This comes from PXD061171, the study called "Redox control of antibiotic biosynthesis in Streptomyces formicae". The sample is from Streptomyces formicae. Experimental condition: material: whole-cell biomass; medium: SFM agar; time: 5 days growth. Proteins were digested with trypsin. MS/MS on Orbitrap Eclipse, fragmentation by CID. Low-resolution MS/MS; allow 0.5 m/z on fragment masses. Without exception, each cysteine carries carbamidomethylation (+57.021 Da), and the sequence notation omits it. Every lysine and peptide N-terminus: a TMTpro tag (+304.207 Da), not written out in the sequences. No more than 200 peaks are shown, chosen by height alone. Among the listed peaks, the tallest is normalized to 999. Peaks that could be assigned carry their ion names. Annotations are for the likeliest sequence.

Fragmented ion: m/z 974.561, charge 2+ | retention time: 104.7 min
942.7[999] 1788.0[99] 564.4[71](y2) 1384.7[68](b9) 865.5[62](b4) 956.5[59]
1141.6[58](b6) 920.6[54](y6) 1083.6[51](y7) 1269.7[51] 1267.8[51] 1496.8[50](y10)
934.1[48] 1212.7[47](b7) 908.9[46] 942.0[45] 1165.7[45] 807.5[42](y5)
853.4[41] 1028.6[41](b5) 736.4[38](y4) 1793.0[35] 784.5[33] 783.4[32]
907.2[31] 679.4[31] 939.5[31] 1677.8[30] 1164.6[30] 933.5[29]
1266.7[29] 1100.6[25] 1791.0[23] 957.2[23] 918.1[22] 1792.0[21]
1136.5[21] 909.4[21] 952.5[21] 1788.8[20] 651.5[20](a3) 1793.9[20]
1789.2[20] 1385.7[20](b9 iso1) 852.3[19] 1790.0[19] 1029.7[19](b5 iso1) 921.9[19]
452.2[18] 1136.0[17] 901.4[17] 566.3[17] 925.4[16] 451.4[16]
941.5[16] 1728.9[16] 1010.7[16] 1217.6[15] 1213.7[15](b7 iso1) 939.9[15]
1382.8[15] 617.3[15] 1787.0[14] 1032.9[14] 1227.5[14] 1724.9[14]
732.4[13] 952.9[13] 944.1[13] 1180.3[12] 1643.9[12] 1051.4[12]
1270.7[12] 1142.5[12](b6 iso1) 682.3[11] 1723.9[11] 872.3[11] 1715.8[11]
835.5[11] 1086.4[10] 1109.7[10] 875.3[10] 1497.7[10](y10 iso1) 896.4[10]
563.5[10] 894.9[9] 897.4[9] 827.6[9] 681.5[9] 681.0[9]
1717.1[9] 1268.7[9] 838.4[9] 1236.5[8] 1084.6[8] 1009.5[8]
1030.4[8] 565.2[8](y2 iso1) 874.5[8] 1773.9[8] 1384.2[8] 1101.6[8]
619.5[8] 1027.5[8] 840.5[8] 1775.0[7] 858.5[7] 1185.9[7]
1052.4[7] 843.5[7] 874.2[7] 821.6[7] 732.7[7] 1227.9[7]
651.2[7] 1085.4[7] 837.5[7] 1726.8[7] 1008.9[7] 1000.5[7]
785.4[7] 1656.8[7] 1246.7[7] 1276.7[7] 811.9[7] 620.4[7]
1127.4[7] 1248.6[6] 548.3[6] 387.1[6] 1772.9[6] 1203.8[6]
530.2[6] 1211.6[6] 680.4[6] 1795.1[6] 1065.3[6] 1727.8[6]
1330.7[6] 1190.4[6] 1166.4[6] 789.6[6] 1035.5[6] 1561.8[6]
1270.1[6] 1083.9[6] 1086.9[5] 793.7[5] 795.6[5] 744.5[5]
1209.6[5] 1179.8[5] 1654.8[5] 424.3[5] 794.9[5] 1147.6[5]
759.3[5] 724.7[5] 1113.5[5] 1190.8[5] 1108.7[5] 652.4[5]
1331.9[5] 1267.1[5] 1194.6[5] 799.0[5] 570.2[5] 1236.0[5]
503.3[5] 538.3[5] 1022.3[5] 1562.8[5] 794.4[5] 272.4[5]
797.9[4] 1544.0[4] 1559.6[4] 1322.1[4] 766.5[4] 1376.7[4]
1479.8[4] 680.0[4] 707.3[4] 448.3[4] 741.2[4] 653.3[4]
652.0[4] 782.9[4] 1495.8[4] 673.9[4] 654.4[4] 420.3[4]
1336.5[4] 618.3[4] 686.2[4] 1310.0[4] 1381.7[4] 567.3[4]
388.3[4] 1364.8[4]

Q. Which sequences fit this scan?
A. FNLWYLAGDKL, probability 0.99

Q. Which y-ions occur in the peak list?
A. y2, y4, y5, y6, y7 and y10.

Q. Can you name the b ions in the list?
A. b4, b5, b6, b7 and b9.